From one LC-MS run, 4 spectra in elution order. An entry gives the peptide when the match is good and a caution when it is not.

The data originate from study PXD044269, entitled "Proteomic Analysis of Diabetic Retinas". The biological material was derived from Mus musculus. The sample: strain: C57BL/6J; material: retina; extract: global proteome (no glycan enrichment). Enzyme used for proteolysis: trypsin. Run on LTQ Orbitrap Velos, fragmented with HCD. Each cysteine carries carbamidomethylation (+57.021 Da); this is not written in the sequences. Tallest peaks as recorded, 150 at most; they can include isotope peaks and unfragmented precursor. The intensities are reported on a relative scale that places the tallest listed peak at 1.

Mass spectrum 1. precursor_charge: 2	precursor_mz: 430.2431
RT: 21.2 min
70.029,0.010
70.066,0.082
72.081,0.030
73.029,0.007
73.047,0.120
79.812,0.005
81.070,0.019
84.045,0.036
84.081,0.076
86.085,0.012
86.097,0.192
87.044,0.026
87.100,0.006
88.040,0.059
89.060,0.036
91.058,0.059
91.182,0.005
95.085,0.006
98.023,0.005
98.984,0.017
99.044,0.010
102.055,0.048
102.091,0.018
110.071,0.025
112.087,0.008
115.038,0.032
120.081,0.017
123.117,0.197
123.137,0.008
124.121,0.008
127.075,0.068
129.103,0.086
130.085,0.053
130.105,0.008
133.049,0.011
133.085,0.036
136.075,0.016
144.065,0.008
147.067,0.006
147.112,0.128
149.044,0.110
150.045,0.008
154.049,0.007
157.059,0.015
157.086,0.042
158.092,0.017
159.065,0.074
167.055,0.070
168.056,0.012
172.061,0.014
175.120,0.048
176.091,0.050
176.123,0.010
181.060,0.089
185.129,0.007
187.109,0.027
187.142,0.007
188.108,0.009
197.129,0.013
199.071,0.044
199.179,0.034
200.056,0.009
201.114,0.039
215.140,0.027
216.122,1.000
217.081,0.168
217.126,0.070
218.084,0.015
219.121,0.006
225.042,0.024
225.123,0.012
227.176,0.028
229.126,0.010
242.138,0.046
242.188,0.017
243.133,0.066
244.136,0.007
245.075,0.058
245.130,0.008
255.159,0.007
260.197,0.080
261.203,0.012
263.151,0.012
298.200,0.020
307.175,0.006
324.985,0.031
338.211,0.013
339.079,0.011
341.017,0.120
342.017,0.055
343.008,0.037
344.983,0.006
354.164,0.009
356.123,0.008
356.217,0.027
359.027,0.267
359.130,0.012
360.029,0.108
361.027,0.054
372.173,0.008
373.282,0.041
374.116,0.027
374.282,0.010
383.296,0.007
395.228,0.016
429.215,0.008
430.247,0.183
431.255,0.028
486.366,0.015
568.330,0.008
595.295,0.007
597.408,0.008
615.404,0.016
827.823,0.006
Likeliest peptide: DEEILLK [99%]
Modified residues: none; Theoretical neutral mass: 858.4698 Da; Precursor error: +2.1 ppm; Bonds covered: 5 of 6; Species: Mus musculus
Peak identities:
84.045  immonium E-H2O
84.081  immonium K-NH3
86.097  immonium L/I
87.100  immonium L/I iso1
88.040  a1
102.055  immonium E
129.103  y1-H2O
130.085  y1-NH3
130.105  y1-H2O iso1
147.112  y1
217.081  a2
218.084  a2 iso1
242.188  y2-H2O
245.075  b2
260.197  y2
261.203  y2 iso1
373.282  y3
374.116  b3
374.282  y3 iso1
486.366  y4
615.404  y5

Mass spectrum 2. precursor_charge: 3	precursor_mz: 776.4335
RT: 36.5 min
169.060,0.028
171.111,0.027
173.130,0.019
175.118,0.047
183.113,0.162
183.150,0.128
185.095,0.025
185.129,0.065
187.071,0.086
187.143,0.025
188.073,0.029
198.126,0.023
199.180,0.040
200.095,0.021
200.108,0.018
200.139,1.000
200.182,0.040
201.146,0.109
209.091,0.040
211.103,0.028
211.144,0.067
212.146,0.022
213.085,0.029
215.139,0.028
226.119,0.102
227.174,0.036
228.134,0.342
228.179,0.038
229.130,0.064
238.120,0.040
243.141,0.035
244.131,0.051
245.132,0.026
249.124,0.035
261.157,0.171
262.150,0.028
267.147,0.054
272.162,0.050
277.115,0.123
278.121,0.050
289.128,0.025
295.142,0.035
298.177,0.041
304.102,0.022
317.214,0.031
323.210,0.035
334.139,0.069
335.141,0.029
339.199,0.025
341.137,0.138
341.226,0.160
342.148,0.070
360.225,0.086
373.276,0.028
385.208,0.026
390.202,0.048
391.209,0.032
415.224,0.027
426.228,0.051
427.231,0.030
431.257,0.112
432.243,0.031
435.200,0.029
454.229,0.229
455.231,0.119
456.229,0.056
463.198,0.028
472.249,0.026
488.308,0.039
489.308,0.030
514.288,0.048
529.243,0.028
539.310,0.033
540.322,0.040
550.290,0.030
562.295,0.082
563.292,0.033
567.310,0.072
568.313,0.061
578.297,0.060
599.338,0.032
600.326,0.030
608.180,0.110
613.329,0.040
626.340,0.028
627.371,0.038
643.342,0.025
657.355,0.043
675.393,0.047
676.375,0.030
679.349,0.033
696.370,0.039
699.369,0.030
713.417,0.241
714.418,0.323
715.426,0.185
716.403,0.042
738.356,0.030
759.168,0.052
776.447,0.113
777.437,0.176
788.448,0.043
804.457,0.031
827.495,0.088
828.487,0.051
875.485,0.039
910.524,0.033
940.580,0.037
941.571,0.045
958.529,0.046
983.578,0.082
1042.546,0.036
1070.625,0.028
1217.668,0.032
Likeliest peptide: NILASPIM(+15.99)NGKDVVAIIMAVNK [45%] / NILASPIMNGKDVVAIIM(+15.99)AVNK [30%] / NILSTPIMNGKDVVAVIMAVNK [15%]
Peak identities (top candidate):
200.139  a2
228.134  b2
244.131  y2-NH3
261.157  y2
272.162  internal LAS
298.177  internal SPI
323.210  b3-H2O
341.226  b3
360.225  y3
385.208  internal DVVA
431.257  y4
529.243  internal PIM(+15.99)NG
562.295  y5
675.393  y6
958.529  y18++

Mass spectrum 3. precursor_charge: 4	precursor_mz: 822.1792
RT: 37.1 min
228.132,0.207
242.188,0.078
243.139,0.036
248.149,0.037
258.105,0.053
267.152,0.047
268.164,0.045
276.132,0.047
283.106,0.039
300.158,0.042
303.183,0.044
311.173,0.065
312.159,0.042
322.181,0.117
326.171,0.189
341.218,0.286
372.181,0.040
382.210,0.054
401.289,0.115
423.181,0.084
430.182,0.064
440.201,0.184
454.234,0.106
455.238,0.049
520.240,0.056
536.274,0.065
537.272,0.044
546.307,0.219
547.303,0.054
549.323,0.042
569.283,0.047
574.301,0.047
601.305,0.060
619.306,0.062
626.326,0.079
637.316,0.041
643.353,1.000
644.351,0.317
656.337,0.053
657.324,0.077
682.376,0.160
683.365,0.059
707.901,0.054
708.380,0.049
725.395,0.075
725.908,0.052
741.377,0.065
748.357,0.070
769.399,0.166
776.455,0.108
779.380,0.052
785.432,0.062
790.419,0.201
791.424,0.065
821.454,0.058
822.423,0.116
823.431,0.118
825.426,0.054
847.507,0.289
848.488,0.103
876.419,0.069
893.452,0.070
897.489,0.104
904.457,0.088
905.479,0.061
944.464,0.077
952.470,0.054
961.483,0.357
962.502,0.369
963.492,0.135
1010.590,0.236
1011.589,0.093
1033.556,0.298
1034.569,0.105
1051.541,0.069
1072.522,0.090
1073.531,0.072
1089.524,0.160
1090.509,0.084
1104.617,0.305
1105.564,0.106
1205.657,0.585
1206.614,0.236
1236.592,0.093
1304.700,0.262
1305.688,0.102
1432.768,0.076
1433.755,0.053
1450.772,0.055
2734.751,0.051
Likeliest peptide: IKSPKDDLLPDLNPVEQFFQGNFPGSVQR [90%]
Modified residues: none; Theoretical neutral mass: 3284.6830 Da; Precursor error: +1.4 ppm; Bonds covered: 12 of 28; Species: Mus musculus
Peak identities:
242.188  b2
303.183  y2
311.173  internal NPV
322.181  y6++
326.171  internal LPD
536.274  y10-H2O++
546.307  y5
626.326  y6-NH3
643.353  y6
644.351  y6 iso1
682.376  internal PKDDLL
725.395  b13++
790.419  y7
791.424  y7 iso1
897.489  b8
904.457  y8
944.464  y9-NH3
961.483  y9
1010.590  b9
1011.589  b9 iso1
1072.522  y10-NH3
1073.531  y10-NH3 iso1
1089.524  y10
1205.657  b11-NH3
1236.592  y11
1432.768  b13-NH3

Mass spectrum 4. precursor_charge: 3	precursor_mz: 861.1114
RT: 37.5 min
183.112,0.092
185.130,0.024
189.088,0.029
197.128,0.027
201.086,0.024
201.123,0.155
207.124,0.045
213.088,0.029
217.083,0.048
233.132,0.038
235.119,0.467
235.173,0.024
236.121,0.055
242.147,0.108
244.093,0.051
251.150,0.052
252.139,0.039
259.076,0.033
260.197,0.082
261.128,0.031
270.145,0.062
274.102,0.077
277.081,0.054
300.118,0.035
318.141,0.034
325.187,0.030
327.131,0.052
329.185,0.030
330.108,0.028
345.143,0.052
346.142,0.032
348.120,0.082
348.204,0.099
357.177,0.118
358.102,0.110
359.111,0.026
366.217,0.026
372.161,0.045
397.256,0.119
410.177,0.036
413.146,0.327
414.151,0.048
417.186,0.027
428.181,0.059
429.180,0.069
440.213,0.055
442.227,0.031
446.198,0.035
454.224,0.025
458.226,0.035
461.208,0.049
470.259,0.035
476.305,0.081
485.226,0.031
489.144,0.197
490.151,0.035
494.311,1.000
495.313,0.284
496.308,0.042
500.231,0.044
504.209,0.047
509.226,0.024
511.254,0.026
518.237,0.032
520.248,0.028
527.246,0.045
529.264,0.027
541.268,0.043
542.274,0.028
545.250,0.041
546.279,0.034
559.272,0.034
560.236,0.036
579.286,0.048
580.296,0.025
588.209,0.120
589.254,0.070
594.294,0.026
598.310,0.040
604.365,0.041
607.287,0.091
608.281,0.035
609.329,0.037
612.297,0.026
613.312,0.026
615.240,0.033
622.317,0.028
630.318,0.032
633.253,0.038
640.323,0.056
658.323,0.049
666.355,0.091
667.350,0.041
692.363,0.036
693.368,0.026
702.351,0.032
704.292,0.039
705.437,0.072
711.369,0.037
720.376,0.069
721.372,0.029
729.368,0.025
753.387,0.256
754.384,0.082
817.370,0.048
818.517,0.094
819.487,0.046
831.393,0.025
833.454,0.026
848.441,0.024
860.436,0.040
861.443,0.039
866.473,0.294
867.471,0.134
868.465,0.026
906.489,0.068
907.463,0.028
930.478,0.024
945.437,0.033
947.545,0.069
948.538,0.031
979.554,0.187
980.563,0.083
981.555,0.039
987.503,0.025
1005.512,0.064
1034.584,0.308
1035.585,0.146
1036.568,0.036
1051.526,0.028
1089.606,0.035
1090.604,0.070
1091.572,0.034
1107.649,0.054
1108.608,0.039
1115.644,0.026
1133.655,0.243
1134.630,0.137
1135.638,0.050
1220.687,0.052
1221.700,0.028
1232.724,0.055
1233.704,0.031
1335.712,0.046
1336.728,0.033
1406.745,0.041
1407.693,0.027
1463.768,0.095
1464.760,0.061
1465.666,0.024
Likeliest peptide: VTSEGALAEM(+15.99)LGADLQILSGDPHLK [99%]
Modified residues: oxidation on M10; Theoretical neutral mass: 2580.3105 Da; Precursor error: +0.7 ppm; Bonds covered: 15 of 24; Species: Mus musculus
Peak identities:
183.112  b2-H2O
201.123  b2
242.147  internal GAL
244.093  internal GAD
260.197  y2
270.145  b3-H2O
274.102  internal SEG
345.143  internal SEGA
348.120  internal AEM(+15.99)
348.204  internal PHL
357.177  internal DLQ
397.256  y3
461.208  internal LAEM(+15.99)
470.259  internal DLQI
494.311  y4
495.313  y4 iso1
527.246  b6-H2O
545.250  b6
609.329  y5
640.323  b7-H2O
666.355  y6
711.369  b8-H2O
729.368  b8
753.387  y7
754.384  y7 iso1
866.473  y8
867.471  y8 iso1
979.554  y9
980.563  y9 iso1
1089.606  y10-H2O
1090.604  y10-NH3
1220.687  y11
1221.700  y11 iso1
1335.712  y12
1406.745  y13
1463.768  y14
1464.760  y14 iso1